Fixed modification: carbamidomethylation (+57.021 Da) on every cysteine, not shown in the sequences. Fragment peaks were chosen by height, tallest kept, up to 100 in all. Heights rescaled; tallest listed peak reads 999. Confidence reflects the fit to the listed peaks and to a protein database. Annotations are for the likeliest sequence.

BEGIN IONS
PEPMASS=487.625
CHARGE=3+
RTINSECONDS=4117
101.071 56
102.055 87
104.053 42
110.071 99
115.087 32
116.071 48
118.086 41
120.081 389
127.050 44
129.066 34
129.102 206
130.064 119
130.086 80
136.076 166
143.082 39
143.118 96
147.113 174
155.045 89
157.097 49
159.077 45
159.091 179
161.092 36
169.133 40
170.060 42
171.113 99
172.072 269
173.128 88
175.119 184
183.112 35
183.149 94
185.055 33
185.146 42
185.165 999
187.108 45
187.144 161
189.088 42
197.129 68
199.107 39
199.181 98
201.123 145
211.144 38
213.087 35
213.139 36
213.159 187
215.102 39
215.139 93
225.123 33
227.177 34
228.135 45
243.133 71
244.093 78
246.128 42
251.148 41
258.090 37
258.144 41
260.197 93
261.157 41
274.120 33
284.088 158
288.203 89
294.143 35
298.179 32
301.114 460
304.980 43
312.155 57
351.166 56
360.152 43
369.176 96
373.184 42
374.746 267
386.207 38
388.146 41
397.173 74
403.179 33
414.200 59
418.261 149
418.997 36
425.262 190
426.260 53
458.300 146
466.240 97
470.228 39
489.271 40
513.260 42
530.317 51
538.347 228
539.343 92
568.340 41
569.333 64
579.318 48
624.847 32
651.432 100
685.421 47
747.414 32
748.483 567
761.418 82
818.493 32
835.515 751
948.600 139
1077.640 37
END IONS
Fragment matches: 175.12 is y1+, 288.20 is y2+, 425.26 is y3+, 538.35 is y4+, 651.43 is y5+, 748.48 is y6+, 374.75 is y6++, 835.52 is y7+, 418.26 is y7++, 948.60 is y8+, 1077.64 is y9+, 213.16 is b2+, 818.49 is y7-NH3+, 530.32 is y9-H2O++, 185.17 is a2+, 143.12 is IG-CO internal, 171.11 is IG internal, 172.07 is GN internal, 173.13 is IS-CO internal, 183.11 is IS-H2O internal, 183.15 is PI-CO internal, 199.18 is II-CO internal, 201.12 is IS internal, 211.14 is PI internal, 215.14 is EI-CO internal, 225.12 is EI-H2O internal, 227.18 is II internal, 243.13 is EI internal, 244.09 is NE internal, 251.15 is IH internal, 298.18 is ISP internal, 301.11 is GNE internal, 414.20 is IGNE internal, 102.06 is imm. E, 110.07 is imm. H
Best candidate: VIGNEISPIIHLR
ID confidence: 0.99
Formula: C66H113N19O18
Calculated monoisotopic mass: 1459.8511 Da
Explained intensity: 58%
Neutral mass: 1459.853 Da

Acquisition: Proteins were proteolysed with trypsin. MS instrument: Q Exactive HF-X | fragmentation: HCD.